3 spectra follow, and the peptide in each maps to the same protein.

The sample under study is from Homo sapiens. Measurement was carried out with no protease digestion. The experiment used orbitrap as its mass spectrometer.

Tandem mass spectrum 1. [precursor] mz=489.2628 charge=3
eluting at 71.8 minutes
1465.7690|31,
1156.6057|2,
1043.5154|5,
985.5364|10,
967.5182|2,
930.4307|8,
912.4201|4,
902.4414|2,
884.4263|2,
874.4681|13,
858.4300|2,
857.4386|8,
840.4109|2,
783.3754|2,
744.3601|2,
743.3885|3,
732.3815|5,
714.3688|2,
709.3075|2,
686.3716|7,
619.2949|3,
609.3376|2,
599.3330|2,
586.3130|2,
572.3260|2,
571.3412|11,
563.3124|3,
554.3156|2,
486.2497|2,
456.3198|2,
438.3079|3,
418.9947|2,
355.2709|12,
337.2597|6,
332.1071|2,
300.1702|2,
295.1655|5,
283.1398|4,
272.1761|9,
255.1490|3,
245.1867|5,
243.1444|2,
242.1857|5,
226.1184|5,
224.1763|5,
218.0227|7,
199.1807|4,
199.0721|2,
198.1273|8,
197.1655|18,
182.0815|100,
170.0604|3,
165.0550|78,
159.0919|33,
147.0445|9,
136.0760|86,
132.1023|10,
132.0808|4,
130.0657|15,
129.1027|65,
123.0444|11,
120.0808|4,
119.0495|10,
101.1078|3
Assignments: 101.1078 = a1, 136.0760 = Y immonium, 159.0919 = W immonium, 182.0815 = y1, 224.1763 = b2-H2O, 242.1857 = b2, 243.1444 = int NK, 272.1761 = int WL-CO, 295.1655 = y2, 300.1702 = int WL, 332.1071 = int TDD, 337.2597 = b3-H2O, 355.2709 = b3, 438.3079 = b4-H2O, 456.3198 = b4, 486.2497 = int GNKW, 554.3156 = b5-NH3, 571.3412 = b5, 586.3130 = b10²⁺, 609.3376 = y4, 686.3716 = b6, 743.3885 = b7, 840.4109 = b8-NH3, 857.4386 = b8, 967.5182 = b9-H2O, 985.5364 = b9, 1465.7690 = precursor
Putative peptide: KLLTDDGNKWLY
Probability: 99%
Also possible: none

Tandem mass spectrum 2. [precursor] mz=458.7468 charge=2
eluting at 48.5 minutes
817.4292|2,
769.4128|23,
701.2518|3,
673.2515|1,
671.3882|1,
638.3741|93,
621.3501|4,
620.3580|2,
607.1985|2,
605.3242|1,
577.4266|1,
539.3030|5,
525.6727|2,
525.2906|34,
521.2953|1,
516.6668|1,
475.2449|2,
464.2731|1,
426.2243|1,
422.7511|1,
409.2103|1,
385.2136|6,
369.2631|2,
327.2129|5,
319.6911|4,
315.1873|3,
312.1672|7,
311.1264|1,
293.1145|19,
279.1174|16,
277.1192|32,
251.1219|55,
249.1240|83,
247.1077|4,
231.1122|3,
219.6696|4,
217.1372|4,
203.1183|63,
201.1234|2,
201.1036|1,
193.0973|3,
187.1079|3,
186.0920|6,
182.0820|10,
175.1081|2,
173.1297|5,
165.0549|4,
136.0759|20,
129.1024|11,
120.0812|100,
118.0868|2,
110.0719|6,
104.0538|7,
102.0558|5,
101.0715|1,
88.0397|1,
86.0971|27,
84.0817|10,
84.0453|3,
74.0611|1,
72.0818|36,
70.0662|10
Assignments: 72.0818 = V immonium, 86.0971 = L/I immonium, 104.0538 = M immonium, 110.0719 = H immonium, 118.0868 = y1, 120.0812 = F immonium, 175.1081 = y2, 251.1219 = a2, 279.1174 = b2, 312.1672 = y3, 319.6911 = y6²⁺, 327.2129 = int LGR, 385.2136 = y7²⁺, 464.2731 = int LGRH, 525.2906 = y5, 605.3242 = b5, 621.3501 = y6-NH3, 638.3741 = y6, 769.4128 = y7
Putative peptide: FMLGRHGV
Probability: 99%
Also possible: none

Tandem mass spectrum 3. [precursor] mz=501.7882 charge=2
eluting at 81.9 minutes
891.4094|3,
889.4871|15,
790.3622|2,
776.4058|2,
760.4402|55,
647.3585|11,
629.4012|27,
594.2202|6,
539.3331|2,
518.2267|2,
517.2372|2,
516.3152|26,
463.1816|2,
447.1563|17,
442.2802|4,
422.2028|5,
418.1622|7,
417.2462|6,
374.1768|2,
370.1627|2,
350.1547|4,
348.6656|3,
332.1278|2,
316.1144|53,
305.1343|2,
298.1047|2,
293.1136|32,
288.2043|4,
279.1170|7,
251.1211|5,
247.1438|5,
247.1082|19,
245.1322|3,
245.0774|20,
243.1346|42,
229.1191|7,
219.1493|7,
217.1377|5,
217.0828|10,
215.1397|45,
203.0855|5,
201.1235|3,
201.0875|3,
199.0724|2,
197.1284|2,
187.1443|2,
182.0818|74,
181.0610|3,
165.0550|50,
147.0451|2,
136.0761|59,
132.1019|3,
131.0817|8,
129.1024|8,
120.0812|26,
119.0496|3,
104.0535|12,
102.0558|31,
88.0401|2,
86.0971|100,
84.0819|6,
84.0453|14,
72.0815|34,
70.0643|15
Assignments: 72.0815 = V immonium, 84.0453 = E-H2O immonium, 86.0971 = L/I immonium, 102.0558 = E immonium, 104.0535 = M immonium, 132.1019 = y1, 215.1397 = a2, 243.1346 = b2, 288.2043 = y2, 374.1768 = b3, 417.2462 = y3, 516.3152 = y4, 629.4012 = y5, 760.4402 = y6, 889.4871 = y7
Putative peptide: LEMLVERL
Probability: 99%
Also possible: none

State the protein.
26S proteasome non-ATPase regulatory subunit 2 (PSMD2, Q13200).

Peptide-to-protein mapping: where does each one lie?
LEMLVERL (56-63), FMLGRHGV (296-303), KLLTDDGNKWLY (389-400).

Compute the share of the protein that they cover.
Coverage 3% (28/908 residues).